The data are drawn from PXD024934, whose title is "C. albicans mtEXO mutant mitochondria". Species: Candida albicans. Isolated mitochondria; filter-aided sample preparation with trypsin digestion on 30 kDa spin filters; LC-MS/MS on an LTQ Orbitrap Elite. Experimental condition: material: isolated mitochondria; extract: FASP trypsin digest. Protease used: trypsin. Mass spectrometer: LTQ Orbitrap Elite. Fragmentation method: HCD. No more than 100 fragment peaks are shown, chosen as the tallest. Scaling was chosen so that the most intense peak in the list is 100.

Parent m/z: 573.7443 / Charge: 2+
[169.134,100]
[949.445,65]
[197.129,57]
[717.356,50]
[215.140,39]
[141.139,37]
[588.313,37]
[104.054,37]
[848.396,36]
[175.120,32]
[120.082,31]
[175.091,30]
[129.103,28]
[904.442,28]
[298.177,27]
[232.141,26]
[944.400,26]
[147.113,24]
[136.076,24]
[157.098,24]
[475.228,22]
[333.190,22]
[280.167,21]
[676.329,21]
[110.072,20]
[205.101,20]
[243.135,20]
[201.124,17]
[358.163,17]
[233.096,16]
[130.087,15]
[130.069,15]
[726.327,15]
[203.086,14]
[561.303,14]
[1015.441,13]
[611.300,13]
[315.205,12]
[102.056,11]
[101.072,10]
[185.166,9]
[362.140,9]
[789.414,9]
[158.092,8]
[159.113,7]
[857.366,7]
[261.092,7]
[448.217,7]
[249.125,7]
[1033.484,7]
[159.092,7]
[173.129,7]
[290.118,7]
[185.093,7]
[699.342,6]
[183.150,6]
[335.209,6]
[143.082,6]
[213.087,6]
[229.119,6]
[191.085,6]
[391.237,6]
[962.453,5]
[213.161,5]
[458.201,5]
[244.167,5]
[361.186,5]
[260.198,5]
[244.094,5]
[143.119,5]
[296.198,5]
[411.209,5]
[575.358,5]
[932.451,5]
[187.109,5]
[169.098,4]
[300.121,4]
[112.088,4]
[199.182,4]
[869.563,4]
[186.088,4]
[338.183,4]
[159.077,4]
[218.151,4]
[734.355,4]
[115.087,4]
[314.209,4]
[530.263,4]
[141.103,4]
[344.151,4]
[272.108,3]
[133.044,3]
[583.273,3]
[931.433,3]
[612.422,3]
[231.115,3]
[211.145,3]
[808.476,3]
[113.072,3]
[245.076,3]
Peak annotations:
immonium M	104.054
immonium R-NH3	112.088
immonium C(cam)	133.044
immonium Y	136.076
y1-NH3	158.092
a2	175.091
y1	175.120
b2	203.086
b3-H2O	272.108
b3	290.118
y2	338.183
y4	611.300
y5	726.327
y6	857.366
y7	944.400
y8	1015.441
Candidates:
1. MASMDC[Carbamidomethyl]LYR | 99%
Molecular formula: C46H75N13O15S3
Calculated monoisotopic mass: 1145.4668 Da
Matched intensity: 17%
Bond coverage: 7 of 8
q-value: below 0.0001
From protein: Cytochrome c oxidase-assembly factor COX23, mitochondrial (COX23, Q5A884)
Species: Candida albicans
Neutral mass: 1145.474 Da
Residues the ladder does not order: C6-L7